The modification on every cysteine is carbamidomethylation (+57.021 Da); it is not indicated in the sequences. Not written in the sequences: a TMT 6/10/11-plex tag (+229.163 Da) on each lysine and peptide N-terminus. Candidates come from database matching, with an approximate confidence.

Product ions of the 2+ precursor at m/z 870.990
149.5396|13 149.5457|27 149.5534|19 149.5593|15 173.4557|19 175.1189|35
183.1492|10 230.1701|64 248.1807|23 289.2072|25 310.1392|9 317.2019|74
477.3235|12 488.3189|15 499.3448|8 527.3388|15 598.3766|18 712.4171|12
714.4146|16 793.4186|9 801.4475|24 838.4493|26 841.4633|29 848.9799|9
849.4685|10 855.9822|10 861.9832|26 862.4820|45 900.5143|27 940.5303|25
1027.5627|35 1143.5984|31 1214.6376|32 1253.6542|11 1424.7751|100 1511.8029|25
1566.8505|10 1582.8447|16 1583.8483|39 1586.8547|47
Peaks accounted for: 175.1189 y1; 488.3189 y4; 714.4146 y6; 801.4475 y7; 900.5143 y8; 1143.5984 y10; 1214.6376 y11; 1424.7751 y13; 317.2019 b1; 527.3388 b3; 598.3766 b4; 712.4171 b5; 841.4633 b6; 940.5303 b7; 1027.5627 b8; 1253.6542 b10; 1566.8505 b13; 289.2072 a1; 499.3448 a3; 861.9832 parent-H2O(2+); 862.4820 parent-NH3(2+); 230.1701 tag ion
Candidates, best first:
1. SPLANEVSPETVLR (99%)
Mods: only the fixed ones; Elemental formula: C73[13C]4H130N19[15N]O25; Share of listed intensity explained: 67%; Bonds covered: 9 of 13; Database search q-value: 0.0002; Taxon: Homo sapiens; Precursor neutral mass: 1739.965 Da

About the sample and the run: Origin (species): Homo sapiens. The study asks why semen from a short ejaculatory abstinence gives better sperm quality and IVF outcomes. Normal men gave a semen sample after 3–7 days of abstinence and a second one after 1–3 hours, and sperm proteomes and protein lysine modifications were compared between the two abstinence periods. Sample details: material: sperm from semen; clinical group: normal. Proteins were proteolysed with trypsin. MS/MS on Orbitrap Fusion, fragmentation by HCD.